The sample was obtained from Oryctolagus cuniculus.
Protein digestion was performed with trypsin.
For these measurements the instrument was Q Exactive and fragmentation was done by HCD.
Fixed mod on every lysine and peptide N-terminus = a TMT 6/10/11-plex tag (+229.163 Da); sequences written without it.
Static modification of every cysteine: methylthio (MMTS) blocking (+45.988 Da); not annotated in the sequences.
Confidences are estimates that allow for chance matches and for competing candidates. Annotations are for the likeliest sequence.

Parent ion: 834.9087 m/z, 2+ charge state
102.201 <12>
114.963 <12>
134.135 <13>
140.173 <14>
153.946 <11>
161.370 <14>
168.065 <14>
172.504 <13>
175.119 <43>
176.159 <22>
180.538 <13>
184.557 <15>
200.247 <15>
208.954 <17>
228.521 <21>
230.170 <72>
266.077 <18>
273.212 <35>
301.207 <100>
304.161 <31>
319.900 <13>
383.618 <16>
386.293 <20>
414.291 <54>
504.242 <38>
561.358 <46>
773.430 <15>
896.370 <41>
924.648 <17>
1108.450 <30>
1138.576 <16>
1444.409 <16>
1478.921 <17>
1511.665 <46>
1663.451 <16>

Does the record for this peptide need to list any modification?
No, none.

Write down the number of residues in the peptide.
12 amino acid residues.

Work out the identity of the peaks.
175.119: y1
304.161: y2
504.242: y4
896.370: y7
1108.450: y9
301.207: b1
414.291: b2
561.358: b3
773.430: b5
273.212: a1
386.293: a2
230.170: cleaved tag

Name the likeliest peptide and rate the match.
AIFPDNYDAEER [99%]

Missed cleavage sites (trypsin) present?
No missed sites.

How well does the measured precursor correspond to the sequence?
We calculate m/z 834.9070, so the error is +2.1 ppm.